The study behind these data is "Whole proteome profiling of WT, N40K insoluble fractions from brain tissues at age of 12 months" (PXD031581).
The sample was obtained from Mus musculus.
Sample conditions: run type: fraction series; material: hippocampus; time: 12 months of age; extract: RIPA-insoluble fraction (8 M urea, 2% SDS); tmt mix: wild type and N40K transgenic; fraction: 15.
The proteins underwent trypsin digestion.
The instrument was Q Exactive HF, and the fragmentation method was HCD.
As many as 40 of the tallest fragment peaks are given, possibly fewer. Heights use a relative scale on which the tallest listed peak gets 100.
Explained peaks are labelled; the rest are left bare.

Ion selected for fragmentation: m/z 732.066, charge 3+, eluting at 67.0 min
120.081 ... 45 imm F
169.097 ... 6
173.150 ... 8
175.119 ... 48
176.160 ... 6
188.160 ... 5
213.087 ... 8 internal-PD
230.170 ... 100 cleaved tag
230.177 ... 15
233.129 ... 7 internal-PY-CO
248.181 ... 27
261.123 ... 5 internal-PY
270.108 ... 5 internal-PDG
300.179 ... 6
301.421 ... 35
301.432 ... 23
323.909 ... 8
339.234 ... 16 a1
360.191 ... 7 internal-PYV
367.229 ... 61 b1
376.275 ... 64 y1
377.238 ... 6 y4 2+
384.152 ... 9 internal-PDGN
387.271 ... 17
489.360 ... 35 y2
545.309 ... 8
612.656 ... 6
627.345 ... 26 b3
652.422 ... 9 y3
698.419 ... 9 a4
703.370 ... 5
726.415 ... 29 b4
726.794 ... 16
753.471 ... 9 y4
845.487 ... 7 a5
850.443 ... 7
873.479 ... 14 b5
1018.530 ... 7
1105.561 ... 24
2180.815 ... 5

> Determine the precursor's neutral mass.
2193.176 Da, found by subtracting 1.00728 from the m/z and multiplying the difference by 3.

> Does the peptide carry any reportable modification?
Yes, it bears a TMT 6/10/11-plex tag on the N-terminus and a TMT 6/10/11-plex tag on K15.

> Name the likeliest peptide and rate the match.
* (tmt)-HPYVFPDGNANTYIK(tmt) - confident, 99%

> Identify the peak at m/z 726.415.
The peak at m/z 726.415 is the ion b4, which here means the first 4 residues (HPYV), charge 1+.